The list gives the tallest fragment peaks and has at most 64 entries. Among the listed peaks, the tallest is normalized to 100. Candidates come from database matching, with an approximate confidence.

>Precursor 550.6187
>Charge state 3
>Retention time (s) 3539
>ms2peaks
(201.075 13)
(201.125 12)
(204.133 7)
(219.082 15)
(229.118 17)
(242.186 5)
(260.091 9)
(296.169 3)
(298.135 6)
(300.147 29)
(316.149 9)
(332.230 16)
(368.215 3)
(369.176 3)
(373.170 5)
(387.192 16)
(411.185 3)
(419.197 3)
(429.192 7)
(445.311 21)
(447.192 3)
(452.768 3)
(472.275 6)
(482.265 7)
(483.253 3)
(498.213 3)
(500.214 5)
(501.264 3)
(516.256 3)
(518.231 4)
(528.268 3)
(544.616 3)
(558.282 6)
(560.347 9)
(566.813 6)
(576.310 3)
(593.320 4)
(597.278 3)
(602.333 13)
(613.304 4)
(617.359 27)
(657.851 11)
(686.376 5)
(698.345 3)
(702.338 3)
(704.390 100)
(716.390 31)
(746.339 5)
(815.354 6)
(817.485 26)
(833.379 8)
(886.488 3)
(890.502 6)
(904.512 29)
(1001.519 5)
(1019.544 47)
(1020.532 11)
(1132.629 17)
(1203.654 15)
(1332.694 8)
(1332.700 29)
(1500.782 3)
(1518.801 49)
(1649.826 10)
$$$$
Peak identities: 204.133 = y(2)+ +GK; 332.230 = y(3)+ +K; 445.311 = y(4)+ +L; 560.347 = y(5)+ +D; 617.359 = y(6)+ +G; 704.390 = y(7)+ +S; 817.485 = y(8)+ +L; 904.512 = y(9)+ +S; 1019.544 = y(10)+ +D; 1132.629 = y(11)+ +L; 566.813 = y(11)++; 1203.654 = y(12)+ +A; 602.333 = y(12)++; 1332.700 = y(13)+ +E; 716.390 = y(14)++ +V; 1518.801 = y(15)+ +S; 219.082 = b(2)+ +MS; 447.192 = b(4)+ +VE; 518.231 = b(5)+ +A; 746.339 = b(7)+ +LD; 833.379 = b(8)+ +S; 686.376 = y(7)-H2O+; 886.488 = y(9)-H2O+; 1001.519 = y(10)-H2O+; 501.264 = y(10)-H2O++; 593.320 = y(12)-H2O++; 657.851 = y(13)-H2O++; 1500.782 = y(15)-H2O+; 500.214 = b(5)-H2O+; 613.304 = b(6)-H2O+; 815.354 = b(8)-H2O+; 419.197 = a(4)+; 544.616 = precursor-H2O+++; 201.125 = internal-SL; 229.118 = internal-VE; 242.186 = internal-LK; 316.149 = internal-SVE; 373.170 = internal-LSGD
Proposed peptide: MSVEALDSLSGDLKGK (99%)
Chemical formula: C69H120N18O26S; Monoisotopic mass: 1648.8342 Da; Bonds covered: 14 of 15; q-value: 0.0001; Measured neutral mass: 1648.834 Da

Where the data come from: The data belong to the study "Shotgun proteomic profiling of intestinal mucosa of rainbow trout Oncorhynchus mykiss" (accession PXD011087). The sample comes from Oncorhynchus mykiss. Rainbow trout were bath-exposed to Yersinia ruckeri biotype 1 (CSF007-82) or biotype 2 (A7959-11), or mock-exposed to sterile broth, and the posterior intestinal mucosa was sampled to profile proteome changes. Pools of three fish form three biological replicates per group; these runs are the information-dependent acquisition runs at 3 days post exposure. The sample: material: posterior intestinal mucosa; treatment: Yersinia ruckeri biotype 1 (CSF007-82) bath exposure; time: 3 days post exposure; extract: FASP tryptic digest. Proteolysis: trypsin. MS instrument: TripleTOF 5600.